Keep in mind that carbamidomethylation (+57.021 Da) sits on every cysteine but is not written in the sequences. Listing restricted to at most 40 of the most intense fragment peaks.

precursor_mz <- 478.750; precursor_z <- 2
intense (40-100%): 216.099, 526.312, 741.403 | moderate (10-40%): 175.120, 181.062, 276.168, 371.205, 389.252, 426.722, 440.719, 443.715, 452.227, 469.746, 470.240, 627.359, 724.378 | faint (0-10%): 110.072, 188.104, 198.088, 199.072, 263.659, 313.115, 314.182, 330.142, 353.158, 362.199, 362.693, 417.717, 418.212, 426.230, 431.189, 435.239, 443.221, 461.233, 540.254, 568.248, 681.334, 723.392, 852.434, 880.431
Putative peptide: SQNTHLTR (prob. 0.99)
Formula: C38H65N15O14
Calculated monoisotopic mass: 955.4835 Da
Bonds covered: 7 of 7
From protein: Zinc finger protein 263 (ZNF263, O14978)
Residues whose order the peaks leave open: none
Peak annotations: imm. H at 110.07; y1 at 175.12; a2 at 188.10; b2-H2O at 198.09; b2-NH3 at 199.07; b2 at 216.10; y4++ at 263.66; y2 at 276.17; b3-NH3 at 313.12; y5++ at 314.18; b3 at 330.14; internal-NTH at 353.16; y6-H2O++ at 362.20; y6-NH3++ at 362.69; y6++ at 371.21; y3 at 389.25; y7-H2O++ at 426.23; y7-NH3++ at 426.72; b4 at 431.19; y7++ at 435.24; parent-H2O++ at 469.75; parent-NH3++ at 470.24; y4 at 526.31; a5 at 540.25; b5 at 568.25; y5 at 627.36; b6 at 681.33; y6-H2O at 723.39; y6-NH3 at 724.38; y6 at 741.40; y7-NH3 at 852.43

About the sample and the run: Sampled organism(s): Homo sapiens. The experiment used HCD for fragmentation.